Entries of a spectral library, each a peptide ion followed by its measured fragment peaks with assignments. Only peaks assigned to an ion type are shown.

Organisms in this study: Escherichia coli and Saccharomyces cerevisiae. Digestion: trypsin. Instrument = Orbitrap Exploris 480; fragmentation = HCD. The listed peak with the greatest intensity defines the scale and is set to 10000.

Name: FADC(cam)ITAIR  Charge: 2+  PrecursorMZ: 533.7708
120.081 : 10000 "immonium F"
175.119 : 1882 "y1"
191.119 : 2432 "a2"
219.113 : 1593 "b2"
334.141 : 1125 "b3"
460.288 : 1234 "y4"
573.374 : 916 "y5"
733.403 : 1794 "y6"
848.426 : 3047 "y7"
919.460 : 1224 "y8"
Est. probability: 99%

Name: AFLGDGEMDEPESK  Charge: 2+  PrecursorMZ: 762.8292
120.081 : 4961 "immonium F"
129.102 : 458 "y1-H2O"
143.119 : 149 "int(LG-CO)"
147.113 : 422 "y1"
171.112 : 715 "int(LG)"
173.056 : 165 "int(GD)"
187.071 : 341 "int(GE)"
191.118 : 10000 "a2"
199.110 : 138 "int(EP-CO)"
216.134 : 323 "y2-H2O"
217.083 : 107 "int(ES)"
219.113 : 8516 "b2"
227.103 : 450 "int(EP)"
230.078 : 125 "int(GDG)"
233.164 : 731 "int(FL-CO)"
234.145 : 2566 "y2"
247.074 : 143 "int(MD)"
261.160 : 314 "int(FL)"
286.140 : 1136 "int(LGD)"
302.100 : 338 "int(DGE)"
314.134 : 421 "int(PES)"
318.182 : 353 "int(FLG)"
332.193 : 509 "b3"
345.174 : 294 "y3-H2O"
359.120 : 332 "int(GDGE)"
363.187 : 309 "y3"
376.120 : 281 "int(EMD)"
389.220 : 240 "b4"
433.138 : 135 "int(DGEM)"
433.207 : 232 "int(FLGD)"
442.231 : 648 "y4-H2O"
460.240 : 8398 "y4"
504.242 : 225 "b5"
543.258 : 157 "b6-H2O"
571.269 : 1475 "y5-H2O"
589.284 : 1661 "y5"
653.776 : 239 "y12++"
686.297 : 185 "y6-H2O"
704.310 : 1782 "y6"
727.308 : 126 "y13++"
835.349 : 2612 "y7"
946.387 : 166 "y8-H2O"
964.392 : 676 "y8"
1003.409 : 147 "y9-H2O"
1021.414 : 2812 "y9"
1118.426 : 206 "y10-H2O"
1136.440 : 1675 "y10"
1175.455 : 679 "y11-H2O"
1193.463 : 6938 "y11"
1288.543 : 243 "y12-H2O"
1306.547 : 1788 "y12"
Est. probability: 99%

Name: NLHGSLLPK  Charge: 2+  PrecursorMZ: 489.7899
129.102 : 1896 "y1-H2O"
130.087 : 345 "y1-NH3"
147.113 : 1772 "y1"
195.088 : 407 "int(HG)"
200.139 : 4207 "a2"
211.107 : 163 "b2-NH3"
226.155 : 1838 "y2-H2O"
227.136 : 195 "y2-NH3"
228.134 : 307 "b2"
240.134 : 416 "int(GSL-H2O)"
244.165 : 10000 "y2"
251.149 : 379 "int(LH)"
258.145 : 300 "int(GSL)"
282.119 : 295 "int(HGS)"
347.182 : 953 "b3-H2O"
357.249 : 336 "y3"
365.193 : 1216 "b3"
376.226 : 4739 "y7++"
395.203 : 1017 "int(LHGS)"
405.187 : 163 "b4-NH3"
422.215 : 359 "b4"
432.768 : 376 "y8++"
470.334 : 127 "y4"
481.280 : 437 "parent-NH3++"
492.222 : 125 "b5-NH3"
557.363 : 230 "y5"
594.334 : 436 "a6"
604.319 : 1227 "b6-H2O"
614.387 : 2201 "y6"
622.329 : 2305 "b6"
707.424 : 596 "a7"
717.403 : 234 "b7-H2O"
718.392 : 621 "b7-NH3"
735.415 : 1711 "b7"
751.446 : 2542 "y7"
Est. probability: 99%

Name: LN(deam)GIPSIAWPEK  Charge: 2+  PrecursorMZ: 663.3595
129.102 : 1563 "y1-H2O"
130.087 : 733 "y1-NH3"
147.113 : 1889 "y1"
258.145 : 2977 "a3"
286.139 : 7351 "b3"
369.214 : 3144 "int(PSIA)"
371.229 : 7056 "a4"
373.208 : 6665 "y3"
399.227 : 1359 "b4"
464.250 : 1582 "y8++"
555.294 : 1763 "int(PSIAW)"
559.287 : 2060 "y4"
630.319 : 1749 "y5"
743.415 : 923 "y6"
830.444 : 884 "y7"
927.493 : 10000 "y8"
Est. probability: 99%

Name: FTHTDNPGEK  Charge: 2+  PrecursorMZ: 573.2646
120.081 : 2661 "immonium F"
129.102 : 2264 "y1-H2O"
130.086 : 2014 "y1-NH3"
147.113 : 3586 "y1"
155.081 : 211 "int(PG)"
211.118 : 401 "int(TH-CO)"
221.104 : 375 "int(TH-H2O)"
221.128 : 2383 "a2"
231.114 : 210 "b2-H2O"
239.114 : 2242 "int(TH)"
249.123 : 732 "b2"
258.144 : 1001 "y2-H2O"
276.156 : 606 "y2"
284.124 : 1074 "int(PGE)"
333.177 : 536 "y3"
354.141 : 387 "int(HTD)"
368.173 : 1316 "b3-H2O"
386.182 : 1212 "b3"
398.171 : 272 "b7-H2O++"
412.220 : 380 "y4-H2O"
430.229 : 4304 "y4"
435.691 : 156 "b8++"
440.201 : 6001 "y8-H2O++"
449.206 : 10000 "y8++"
468.184 : 1129 "int(HTDN)"
487.227 : 422 "b4"
490.726 : 2239 "y9-H2O++"
499.731 : 2415 "y9++"
527.248 : 414 "y5-NH3"
544.271 : 1713 "y5"
564.257 : 1163 "parent-H2O++"
584.240 : 200 "b5-H2O"
602.254 : 668 "b5"
659.299 : 2217 "y6"
698.291 : 406 "b6-H2O"
699.275 : 445 "b6-NH3"
716.296 : 1595 "b6"
742.343 : 663 "y7-H2O"
760.346 : 7593 "y7"
852.357 : 338 "b8-H2O"
853.342 : 191 "b8-NH3"
870.372 : 569 "b8"
879.393 : 737 "y8-H2O"
897.406 : 3445 "y8"
981.407 : 385 "b9-H2O"
998.456 : 269 "y9"
Est. probability: 99%